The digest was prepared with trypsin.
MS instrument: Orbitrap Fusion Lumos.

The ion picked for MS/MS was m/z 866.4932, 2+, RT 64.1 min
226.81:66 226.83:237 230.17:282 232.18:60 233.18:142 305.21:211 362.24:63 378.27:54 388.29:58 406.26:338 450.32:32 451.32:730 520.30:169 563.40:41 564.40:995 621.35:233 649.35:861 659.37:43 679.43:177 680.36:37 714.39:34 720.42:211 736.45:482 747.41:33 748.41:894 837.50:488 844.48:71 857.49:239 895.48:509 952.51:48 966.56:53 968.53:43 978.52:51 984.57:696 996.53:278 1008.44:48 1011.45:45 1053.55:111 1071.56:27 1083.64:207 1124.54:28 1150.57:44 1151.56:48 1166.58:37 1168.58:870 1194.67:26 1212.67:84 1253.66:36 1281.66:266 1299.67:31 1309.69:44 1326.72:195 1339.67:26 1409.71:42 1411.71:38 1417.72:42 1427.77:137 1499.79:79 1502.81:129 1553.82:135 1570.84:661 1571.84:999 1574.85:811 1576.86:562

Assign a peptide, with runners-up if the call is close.
* [+304.2071]-TNEVFTGDIK[+304.2071], probability 99%

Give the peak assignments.
451.32: y1
564.40: y2
679.43: y3
736.45: y4
837.50: y5
984.57: y6
1083.64: y7
1212.67: y8
1326.72: y9
406.26: b1
520.30: b2
649.35: b3
748.41: b4
895.48: b5
996.53: b6
1053.55: b7
1168.58: b8
1281.66: b9
966.56: y6-H2O
1194.67: y8-H2O
1309.69: y9-NH3
978.52: b6-H2O
1150.57: b8-H2O
1151.56: b8-NH3
378.27: a1
621.35: a3
720.42: a4
968.53: a6
1253.66: a9
857.49: parent-H2O 2+
305.21: cleaved tag

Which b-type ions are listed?
b1, b2, b3, b4, b5, b6, b7, b8 and b9.

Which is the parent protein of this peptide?
Putative translation initiation inhibitor (tdcF, Q6MM76), residues 39 to 48.

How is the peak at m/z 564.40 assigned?
m/z 564.40, ion y2, the last 2 residues (IK), charge 1+.